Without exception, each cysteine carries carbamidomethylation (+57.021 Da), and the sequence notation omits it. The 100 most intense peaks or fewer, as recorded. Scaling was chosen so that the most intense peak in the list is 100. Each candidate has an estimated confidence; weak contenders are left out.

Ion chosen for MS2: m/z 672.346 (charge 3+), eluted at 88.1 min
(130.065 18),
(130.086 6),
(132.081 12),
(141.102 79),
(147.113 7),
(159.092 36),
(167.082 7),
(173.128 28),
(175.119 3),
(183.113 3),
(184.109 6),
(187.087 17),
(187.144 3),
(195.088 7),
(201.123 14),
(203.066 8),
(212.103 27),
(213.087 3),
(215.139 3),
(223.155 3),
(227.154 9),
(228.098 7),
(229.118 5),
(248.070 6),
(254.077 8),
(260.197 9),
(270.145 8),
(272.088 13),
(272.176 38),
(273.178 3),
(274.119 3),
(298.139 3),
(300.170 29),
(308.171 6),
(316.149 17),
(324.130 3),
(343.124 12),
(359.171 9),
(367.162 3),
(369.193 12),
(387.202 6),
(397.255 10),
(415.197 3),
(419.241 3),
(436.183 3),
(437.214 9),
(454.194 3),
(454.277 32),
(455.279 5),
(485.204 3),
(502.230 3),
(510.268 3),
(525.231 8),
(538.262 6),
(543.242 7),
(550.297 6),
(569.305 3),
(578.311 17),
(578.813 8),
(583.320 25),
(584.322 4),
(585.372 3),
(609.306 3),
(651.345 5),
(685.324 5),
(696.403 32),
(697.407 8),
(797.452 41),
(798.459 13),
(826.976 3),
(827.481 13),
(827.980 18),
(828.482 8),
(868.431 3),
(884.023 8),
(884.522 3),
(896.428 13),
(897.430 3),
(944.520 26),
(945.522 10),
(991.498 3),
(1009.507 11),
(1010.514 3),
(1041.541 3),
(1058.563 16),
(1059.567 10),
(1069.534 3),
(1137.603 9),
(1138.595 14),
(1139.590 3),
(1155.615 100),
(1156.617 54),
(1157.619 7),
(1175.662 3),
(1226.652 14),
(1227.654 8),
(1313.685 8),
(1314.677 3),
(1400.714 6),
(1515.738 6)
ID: IWSLDSSAPNFTLEGHLK, probability 0.99
Mods: none | Elemental formula: C92H139N23O28 | Intensity explained: 69% | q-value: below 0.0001 | Neutral mass: 2014.016 Da
Annotation: 130.086: y1-NH3+; 147.113: y1+; 159.092: imm. W; 173.128: int. SL-CO; 183.113: int. SL-H2O; 184.109: int. PN-CO; 187.144: int. TL-CO; 195.088: int. GH; 201.123: int. SL; 203.066: int. DS; 212.103: int. PN; 215.139: int. TL; 229.118: int. LD; 260.197: y2+; 272.176: a2+; 273.178: a2+ 13C; 274.119: int. WS; 298.139: int. SLD-H2O; 300.170: b2+; 308.171: int. GHL; 316.149: int. SLD; 324.130: int. EGH; 359.171: int. PNF; 369.193: b3-H2O+; 387.202: b3+; 397.255: y3+; 437.214: int. LEGH; 454.277: y4+; 455.279: y4+ 13C; 502.230: int. WSLD; 569.305: y10-H2O++; 578.311: y10++; 578.813: y10++ 13C; 583.320: y5+; 584.322: y5+ 13C; 696.403: y6+; 697.407: y6+ 13C; 797.452: y7+; 798.459: y7+ 13C; 944.520: y8+; 945.522: y8+ 13C; 1041.541: y9-NH3+; 1058.563: y9+; 1059.567: y9+ 13C; 1137.603: y10-H2O+; 1138.595: y10-NH3+; 1139.590: y10-NH3+ 13C; 1155.615: y10+; 1156.617: y10+ 13C; 1157.619: y10+ 13C2; 1226.652: y11+; 1227.654: y11+ 13C; 1313.685: y12+; 1314.677: y12+ 13C; 1400.714: y13+; 1515.738: y14+

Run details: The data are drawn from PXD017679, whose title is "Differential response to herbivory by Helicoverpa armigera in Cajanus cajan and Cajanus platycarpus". organism=Cajanus cajan. Conditions of this sample: material: leaf. Digestion of the proteins employed trypsin. MS used: Q Exactive HF.